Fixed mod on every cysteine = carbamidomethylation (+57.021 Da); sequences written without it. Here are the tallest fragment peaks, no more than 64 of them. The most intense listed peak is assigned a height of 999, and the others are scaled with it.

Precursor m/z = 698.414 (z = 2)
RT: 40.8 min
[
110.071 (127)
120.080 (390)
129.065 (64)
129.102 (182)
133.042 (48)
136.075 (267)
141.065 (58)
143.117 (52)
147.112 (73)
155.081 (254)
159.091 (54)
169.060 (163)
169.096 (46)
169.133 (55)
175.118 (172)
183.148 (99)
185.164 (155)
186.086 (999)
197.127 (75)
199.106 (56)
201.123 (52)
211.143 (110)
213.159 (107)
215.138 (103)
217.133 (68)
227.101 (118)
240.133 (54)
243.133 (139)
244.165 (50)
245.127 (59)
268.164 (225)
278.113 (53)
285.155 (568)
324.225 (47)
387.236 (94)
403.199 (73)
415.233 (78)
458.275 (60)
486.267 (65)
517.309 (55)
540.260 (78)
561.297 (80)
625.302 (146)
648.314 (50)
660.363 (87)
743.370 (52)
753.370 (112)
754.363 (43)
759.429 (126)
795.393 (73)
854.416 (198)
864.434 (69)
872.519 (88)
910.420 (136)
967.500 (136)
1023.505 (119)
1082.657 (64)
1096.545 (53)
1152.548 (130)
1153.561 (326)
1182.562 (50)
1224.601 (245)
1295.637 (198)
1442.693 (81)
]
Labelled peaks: y1-H2O = 129.102 | b2 = 243.133 | y8 = 759.429 | a2 = 215.138 | y9 = 872.519 | y7 = 660.363 | y6 = 561.297 | y1 = 147.112 | y11 = 1082.657
Sequence: LEAPLIVVATQGGK
Match confidence: strong, 90%
Other candidates: none in contention
PTMs: none
Matched intensity: 11%
Likely co-fragmented peptide: GQVVPGLFAAGEITGGVHGGNR (3+), giving y1 = 175.118 | b2 = 186.086 | b3 = 285.155 | y4 = 403.199 | y5 = 540.260 | y8 = 753.370 | y9 = 854.416 | y10 = 967.500 | y11 = 1096.545 | y12 = 1153.561 | y13 = 1224.601 | y14 = 1295.637

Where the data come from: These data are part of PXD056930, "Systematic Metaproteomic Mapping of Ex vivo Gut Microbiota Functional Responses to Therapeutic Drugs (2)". Digestion protease: trypsin. MS/MS on Orbitrap Exploris 480, fragmentation by HCD.